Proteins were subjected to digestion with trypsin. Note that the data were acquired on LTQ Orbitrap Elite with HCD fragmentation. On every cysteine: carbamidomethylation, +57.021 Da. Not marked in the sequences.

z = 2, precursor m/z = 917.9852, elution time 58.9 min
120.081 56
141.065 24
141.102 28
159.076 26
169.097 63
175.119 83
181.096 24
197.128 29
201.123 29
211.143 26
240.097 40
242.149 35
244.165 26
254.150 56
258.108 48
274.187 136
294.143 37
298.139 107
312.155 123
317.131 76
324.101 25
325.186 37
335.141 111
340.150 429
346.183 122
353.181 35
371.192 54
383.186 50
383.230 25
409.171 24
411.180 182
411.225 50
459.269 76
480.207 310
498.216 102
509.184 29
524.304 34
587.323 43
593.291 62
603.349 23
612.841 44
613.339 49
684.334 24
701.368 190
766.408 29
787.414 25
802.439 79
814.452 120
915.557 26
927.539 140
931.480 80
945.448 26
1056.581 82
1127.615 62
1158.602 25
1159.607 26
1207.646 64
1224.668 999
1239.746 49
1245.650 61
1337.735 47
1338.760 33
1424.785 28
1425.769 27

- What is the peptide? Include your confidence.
  [Gln->pyro-Glu]-QDLASLPAELINQIGNR (99%)

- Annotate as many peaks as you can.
  internal AS-H2O at 141.065, internal PA-CO at 141.102, internal AS at 159.076, internal PA at 169.097, y1 at 175.119, internal SL at 201.123, internal LP at 211.143, internal QI at 242.149, internal PAE at 298.139, a3 at 312.155, b3 at 340.150, y3 at 346.183, internal LPAE at 411.225, y4 at 459.269, b5-H2O at 480.207, b5 at 498.216, internal PAELI at 524.304, y5 at 587.323, b6-H2O at 593.291, y11++ at 612.841, y11++ isotope at 613.339, y6-NH3 at 684.334, y6 at 701.368, y7 at 814.452, y8 at 927.539, y9 at 1056.581, y10 at 1127.615, y11-NH3 at 1207.646, y11 at 1224.668, y12 at 1337.735, y13 at 1424.785

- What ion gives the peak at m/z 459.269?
  m/z 459.269 represents y4, namely the last 4 residues (IGNR), charge 1+.